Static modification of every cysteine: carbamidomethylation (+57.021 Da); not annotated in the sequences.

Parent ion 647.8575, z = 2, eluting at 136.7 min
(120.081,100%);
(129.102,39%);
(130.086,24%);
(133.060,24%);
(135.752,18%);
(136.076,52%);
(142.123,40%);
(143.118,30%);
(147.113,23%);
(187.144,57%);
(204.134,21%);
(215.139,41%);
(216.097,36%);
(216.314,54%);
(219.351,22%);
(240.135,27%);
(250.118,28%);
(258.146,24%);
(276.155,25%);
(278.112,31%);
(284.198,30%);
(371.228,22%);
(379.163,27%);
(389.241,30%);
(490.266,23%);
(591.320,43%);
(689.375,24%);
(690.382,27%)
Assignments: 147.113 -> y1 +K | 276.155 -> y2 +E | 389.241 -> y3 +I | 591.320 -> y5 +AM | 690.382 -> y6 +V | 215.139 -> b2 +IT | 129.102 -> y1-H2O | 130.086 -> y1-NH3 | 258.146 -> y2-H2O | 371.228 -> y3-H2O | 187.144 -> a2 | 284.198 -> internal LVA | 379.163 -> internal TNY | 490.266 -> internal NYLV | 136.076 -> immonium Y
Likeliest peptide: ITNYLVAMIEK
P(correct): 0.99
PTMs: none; Formula: C59H99N13O17S; Error: +0.1 ppm; Intensity explained: 52%; Bond coverage: 6 of 10; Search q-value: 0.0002; From protein: Bifunctional aspartokinase/homoserine dehydrogenase (thrA, B1VJ39); Position in protein: 43-53; Order not fixed by the main ion series: I1-T2, N3-L5, A7-M8

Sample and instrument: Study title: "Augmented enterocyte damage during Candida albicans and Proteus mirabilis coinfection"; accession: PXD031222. The study covers Candida albicans and Proteus mirabilis HI4320. Experimental condition: strain: HI4320; medium: KBM cell culture medium; treatment: none (unconditioned medium); time: 5 h. Proteolysis was carried out with trypsin. Acquisition was done on Q Exactive HF.